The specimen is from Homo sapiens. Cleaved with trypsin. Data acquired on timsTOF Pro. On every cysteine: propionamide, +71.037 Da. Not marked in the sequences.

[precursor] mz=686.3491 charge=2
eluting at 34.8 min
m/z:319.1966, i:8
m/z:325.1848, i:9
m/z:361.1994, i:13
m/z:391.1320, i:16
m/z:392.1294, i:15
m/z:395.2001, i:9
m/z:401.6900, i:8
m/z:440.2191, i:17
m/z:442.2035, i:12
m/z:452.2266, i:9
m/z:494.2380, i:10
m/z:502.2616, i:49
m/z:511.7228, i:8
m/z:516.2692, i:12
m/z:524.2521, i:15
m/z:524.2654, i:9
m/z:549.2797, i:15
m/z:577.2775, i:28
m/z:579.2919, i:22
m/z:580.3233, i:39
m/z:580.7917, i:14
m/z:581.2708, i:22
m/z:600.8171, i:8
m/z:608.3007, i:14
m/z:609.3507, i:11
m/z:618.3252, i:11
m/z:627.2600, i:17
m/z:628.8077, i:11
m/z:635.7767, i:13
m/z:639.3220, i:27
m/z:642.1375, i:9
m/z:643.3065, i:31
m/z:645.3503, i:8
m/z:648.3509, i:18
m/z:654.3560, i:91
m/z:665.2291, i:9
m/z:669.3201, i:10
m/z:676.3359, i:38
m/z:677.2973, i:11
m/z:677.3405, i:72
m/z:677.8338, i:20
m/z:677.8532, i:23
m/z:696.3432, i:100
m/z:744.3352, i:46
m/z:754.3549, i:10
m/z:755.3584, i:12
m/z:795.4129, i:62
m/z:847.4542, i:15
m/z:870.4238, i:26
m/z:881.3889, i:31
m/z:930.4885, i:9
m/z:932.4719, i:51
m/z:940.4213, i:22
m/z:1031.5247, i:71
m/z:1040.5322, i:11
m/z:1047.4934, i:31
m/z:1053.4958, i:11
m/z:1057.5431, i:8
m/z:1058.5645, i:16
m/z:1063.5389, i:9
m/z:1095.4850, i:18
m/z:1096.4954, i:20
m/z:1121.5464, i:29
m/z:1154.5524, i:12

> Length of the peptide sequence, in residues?
12 residues in total.

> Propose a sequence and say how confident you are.
PNLDHVGHPTER
Confidence: 0.99
Alternatives: n/a

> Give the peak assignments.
[(325.1848, "b3"), (440.2191, "b4"), (502.2616, "y4"), (524.2521, "y9++"), (549.2797, "a5"), (577.2775, "b5"), (580.7917, "y10++"), (628.8077, "y11-H2O++"), (639.3220, "y5"), (648.3509, "a6"), (676.3359, "b6"), (677.3405, "p-H2O++"), (677.8338, "p-NH3++"), (696.3432, "y6"), (795.4129, "y7"), (870.4238, "b8"), (932.4719, "y8"), (1047.4934, "y9")]

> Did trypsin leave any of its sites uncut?
None present.

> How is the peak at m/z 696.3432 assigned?
m/z 696.3432 is due to y6, that is, the last 6 residues (GHPTER), charge 1+.